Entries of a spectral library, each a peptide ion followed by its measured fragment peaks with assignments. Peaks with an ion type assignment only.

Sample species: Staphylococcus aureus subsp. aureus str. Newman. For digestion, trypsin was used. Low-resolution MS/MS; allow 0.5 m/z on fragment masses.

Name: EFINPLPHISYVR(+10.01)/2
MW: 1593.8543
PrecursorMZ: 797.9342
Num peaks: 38
277.19 3 b2
372.17 4 b3-H2O
373.21 1 b3-H2O isotope
390.17 2 b3
441.26 8 y7^2
447.40 3 y3
486.23 7 b4-H2O
504.21 6 b4
534.31 16 y4
546.51 20 y9^2
583.41 8 b5-H2O
601.39 5 b5
603.57 33 y10^2
647.48 4 y5
660.04 17 y11^2
697.40 12 b6-NH3
698.43 4 b6-NH3 isotope
714.44 7 b6
715.54 3 b6 isotope
733.39 5 y12^2
784.54 3 y6
789.12 61 precursor-H2O^2
881.52 100 y7
882.51 34 y7 isotope
930.48 2 b8-H2O
948.47 3 b8
994.70 10 y8
995.65 2 y8 isotope
1033.69 2 a9
1043.64 2 b9-H2O
1044.55 3 b9-NH3
1061.57 8 b9
1062.69 3 b9 isotope
1091.64 71 y9
1092.65 26 y9 isotope
1205.79 13 y10
1206.75 8 y10 isotope
1318.92 2 y11
Match confidence: 99%

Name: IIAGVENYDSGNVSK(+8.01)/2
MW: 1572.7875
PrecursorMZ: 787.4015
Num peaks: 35
224.19 2 y2-H2O
242.17 5 y2
327.31 3 a4
341.26 13 y3
426.43 10 a5
454.36 16 b5
496.30 3 y9^2
512.34 8 y5
555.44 4 a6
583.44 6 b6
599.36 18 y6
674.27 93 y13^2
697.45 7 b7
714.39 33 y7
730.84 15 y14^2
778.72 12 precursor-H2O^2
842.57 3 b8-H2O
843.46 4 b8-NH3
860.51 11 b8
877.54 30 y8
973.54 5 y9-H2O
974.58 5 y9-NH3
975.58 11 b9
991.52 60 y9
1102.69 10 b11-NH3 or y10-H2O
1119.57 13 b11
1120.59 100 y10
1121.45 5 y10 isotope
1219.67 12 y11
1233.66 6 b12
1276.69 36 y12
1315.75 6 b13-NH3
1332.73 18 b13
1347.75 47 y13
1419.72 6 b14
Match confidence: 99%

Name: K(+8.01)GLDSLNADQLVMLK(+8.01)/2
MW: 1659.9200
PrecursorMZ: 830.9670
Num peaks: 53
268.25 14 y2
307.20 6 b3
399.27 56 y3
400.29 4 y3 isotope
404.28 13 b4-H2O
422.24 43 b4
491.32 6 b5-H2O
498.52 15 y4
509.44 6 b5
525.92 14 b10^2
582.47 34 b11^2
611.36 15 y5
622.52 33 b6
623.45 13 b6 isotope
631.94 22 b12^2
722.50 18 y6-NH3
736.40 20 b7
739.52 65 y6
807.59 25 b8
821.77 48 precursor-H2O^2
854.56 18 y7
904.63 8 b9-H2O
922.53 60 b9
923.59 12 b9 isotope
925.63 39 y8
926.61 9 y8 isotope
1039.57 89 y9
1040.59 21 y9 isotope
1050.60 26 b10
1051.62 9 b10 isotope
1146.69 10 b11-NH3
1152.77 24 y10
1153.90 7 y10 isotope
1163.60 46 b11
1164.72 16 b11 isotope
1239.78 78 y11
1240.78 30 y11 isotope
1244.76 15 b12-H2O
1245.82 12 b12-H2O isotope
1262.74 100 b12
1263.76 22 b12 isotope
1354.76 19 y12
1355.94 5 y12 isotope
1375.76 7 b13-H2O
1393.72 60 b13
1394.87 20 b13 isotope
1467.99 5 y13
1468.95 3 y13 isotope
1488.87 4 b14-H2O
1506.89 37 b14
1507.93 11 b14 isotope
1524.88 37 y14
1525.89 13 y14 isotope
Match confidence: 99%